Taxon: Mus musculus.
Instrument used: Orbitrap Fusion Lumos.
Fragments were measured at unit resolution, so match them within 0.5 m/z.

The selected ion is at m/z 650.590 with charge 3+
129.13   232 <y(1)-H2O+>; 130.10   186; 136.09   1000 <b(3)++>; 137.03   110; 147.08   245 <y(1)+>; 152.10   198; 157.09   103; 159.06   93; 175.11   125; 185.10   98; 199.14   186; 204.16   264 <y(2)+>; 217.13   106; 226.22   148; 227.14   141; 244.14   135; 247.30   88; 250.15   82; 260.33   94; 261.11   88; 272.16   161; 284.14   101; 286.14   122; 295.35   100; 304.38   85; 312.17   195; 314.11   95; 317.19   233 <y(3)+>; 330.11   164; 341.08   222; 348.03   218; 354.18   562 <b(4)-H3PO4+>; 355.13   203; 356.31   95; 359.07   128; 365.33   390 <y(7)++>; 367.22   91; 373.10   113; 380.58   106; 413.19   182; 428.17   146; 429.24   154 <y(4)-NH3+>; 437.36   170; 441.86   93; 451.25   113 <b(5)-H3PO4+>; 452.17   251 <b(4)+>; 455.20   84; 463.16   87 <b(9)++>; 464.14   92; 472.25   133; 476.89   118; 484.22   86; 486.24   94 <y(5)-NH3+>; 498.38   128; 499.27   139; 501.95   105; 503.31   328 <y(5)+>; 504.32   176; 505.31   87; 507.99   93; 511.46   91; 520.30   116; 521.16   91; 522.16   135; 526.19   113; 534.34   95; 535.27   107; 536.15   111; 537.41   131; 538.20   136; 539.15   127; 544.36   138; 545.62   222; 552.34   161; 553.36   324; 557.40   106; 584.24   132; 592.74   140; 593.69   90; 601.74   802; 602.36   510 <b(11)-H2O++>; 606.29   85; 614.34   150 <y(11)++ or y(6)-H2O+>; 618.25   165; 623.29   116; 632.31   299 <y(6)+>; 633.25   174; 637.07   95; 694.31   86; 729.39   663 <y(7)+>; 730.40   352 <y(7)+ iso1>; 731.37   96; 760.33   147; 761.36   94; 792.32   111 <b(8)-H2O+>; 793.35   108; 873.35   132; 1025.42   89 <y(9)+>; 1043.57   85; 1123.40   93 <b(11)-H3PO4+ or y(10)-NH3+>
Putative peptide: GRGT[+79.9663]PSSSDS[+79.9663]EPEGELGK, 65% / GRGT[+79.9663]PSS[+79.9663]SDSEPEGELGK, 15% / GRGT[+79.9663]PSSS[+79.9663]DSEPEGELGK, 5%
From protein: Hepatoma-derived growth factor-related protein 2 (Hdgfl2, Q3UMU9); Protein positions: 386-403; Protein's organism: Mus musculus; Precursor neutral mass: 1948.748 Da